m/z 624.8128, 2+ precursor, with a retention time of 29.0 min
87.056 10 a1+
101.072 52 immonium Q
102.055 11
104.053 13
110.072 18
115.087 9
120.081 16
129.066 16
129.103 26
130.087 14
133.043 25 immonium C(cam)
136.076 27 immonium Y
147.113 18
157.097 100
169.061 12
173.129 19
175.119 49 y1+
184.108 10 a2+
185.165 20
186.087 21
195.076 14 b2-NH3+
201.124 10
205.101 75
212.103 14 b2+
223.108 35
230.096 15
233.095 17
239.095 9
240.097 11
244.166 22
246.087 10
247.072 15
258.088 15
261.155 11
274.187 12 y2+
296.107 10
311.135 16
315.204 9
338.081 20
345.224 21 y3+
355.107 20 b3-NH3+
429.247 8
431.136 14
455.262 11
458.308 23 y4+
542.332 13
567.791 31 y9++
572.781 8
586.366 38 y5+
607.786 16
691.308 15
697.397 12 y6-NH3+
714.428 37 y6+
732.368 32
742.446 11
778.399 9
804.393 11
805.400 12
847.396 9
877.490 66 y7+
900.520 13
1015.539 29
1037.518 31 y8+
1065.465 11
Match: NPC[Carbamidomethyl]YQQLAVR
Reliability: confident
Modifications: carbamidomethylation on C3; Molecular formula: C53H85N17O16S; Monoisotopic mass: 1247.6081 Da; Share of listed intensity explained: 37%; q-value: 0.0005; Measured neutral mass: 1247.611 Da; Termini: one end was not made by the enzyme; Order taken from the database: none

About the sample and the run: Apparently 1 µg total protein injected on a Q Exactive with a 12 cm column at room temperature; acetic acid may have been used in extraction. Proteins were proteolysed with trypsin. Fragment ions were generated by HCD.